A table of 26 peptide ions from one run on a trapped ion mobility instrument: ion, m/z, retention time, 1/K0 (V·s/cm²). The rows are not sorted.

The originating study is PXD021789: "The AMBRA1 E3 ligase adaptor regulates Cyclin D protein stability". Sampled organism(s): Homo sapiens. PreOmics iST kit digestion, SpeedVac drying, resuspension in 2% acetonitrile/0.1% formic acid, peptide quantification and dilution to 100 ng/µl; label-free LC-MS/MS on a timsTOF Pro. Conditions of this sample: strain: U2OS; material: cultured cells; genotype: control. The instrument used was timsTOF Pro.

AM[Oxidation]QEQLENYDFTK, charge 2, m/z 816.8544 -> 1/K0 1.053, RT 15.8 min
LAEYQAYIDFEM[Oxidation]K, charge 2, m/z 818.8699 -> 1/K0 1.069, RT 22.7 min
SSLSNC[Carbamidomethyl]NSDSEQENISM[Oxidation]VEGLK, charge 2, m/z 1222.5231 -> 1/K0 1.249, RT 17.1 min
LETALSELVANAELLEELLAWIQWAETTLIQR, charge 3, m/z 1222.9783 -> 1/K0 1.237, RT 47.3 min
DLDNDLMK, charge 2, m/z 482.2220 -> 1/K0 0.872, RT 21.8 min
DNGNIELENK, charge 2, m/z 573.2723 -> 1/K0 0.888, RT 7.4 min
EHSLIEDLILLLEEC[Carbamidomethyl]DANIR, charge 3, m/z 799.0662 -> 1/K0 0.945, RT 46.6 min
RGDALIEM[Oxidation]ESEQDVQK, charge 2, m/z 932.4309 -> 1/K0 1.121, RT 11.2 min
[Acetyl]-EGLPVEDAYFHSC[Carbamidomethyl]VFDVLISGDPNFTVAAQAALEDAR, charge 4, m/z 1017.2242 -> 1/K0 1.008, RT 46.6 min
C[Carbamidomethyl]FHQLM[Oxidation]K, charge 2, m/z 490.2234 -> 1/K0 0.853, RT 2.5 min
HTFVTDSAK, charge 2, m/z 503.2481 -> 1/K0 0.873, RT 3.8 min
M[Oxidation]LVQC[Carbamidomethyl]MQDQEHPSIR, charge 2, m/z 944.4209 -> 1/K0 1.138, RT 13.3 min
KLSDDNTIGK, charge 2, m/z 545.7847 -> 1/K0 0.863, RT 0.8 min
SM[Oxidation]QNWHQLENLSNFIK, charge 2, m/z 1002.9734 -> 1/K0 1.176, RT 25.3 min
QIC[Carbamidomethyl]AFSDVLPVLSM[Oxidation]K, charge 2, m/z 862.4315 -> 1/K0 1.111, RT 29.3 min
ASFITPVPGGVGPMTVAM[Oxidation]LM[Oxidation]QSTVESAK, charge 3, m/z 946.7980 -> 1/K0 1.031, RT 31.1 min
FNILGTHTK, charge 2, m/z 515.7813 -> 1/K0 0.889, RT 13.5 min
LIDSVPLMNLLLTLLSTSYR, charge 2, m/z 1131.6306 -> 1/K0 1.233, RT 47.1 min
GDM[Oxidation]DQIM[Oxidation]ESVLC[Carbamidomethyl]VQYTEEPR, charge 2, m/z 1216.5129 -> 1/K0 1.266, RT 21.7 min
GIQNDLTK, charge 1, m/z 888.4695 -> 1/K0 1.232, RT 6.3 min
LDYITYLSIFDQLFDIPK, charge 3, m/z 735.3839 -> 1/K0 0.992, RT 46.9 min
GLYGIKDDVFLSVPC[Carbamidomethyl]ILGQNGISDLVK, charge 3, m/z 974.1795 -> 1/K0 1.026, RT 37.4 min
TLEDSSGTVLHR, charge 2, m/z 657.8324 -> 1/K0 0.979, RT 9.7 min
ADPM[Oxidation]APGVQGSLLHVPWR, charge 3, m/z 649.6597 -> 1/K0 0.885, RT 24.2 min
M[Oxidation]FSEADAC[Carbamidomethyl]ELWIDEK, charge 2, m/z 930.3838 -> 1/K0 1.125, RT 23.2 min
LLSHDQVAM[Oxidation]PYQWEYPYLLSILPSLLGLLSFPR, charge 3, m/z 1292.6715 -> 1/K0 1.184, RT 47.1 min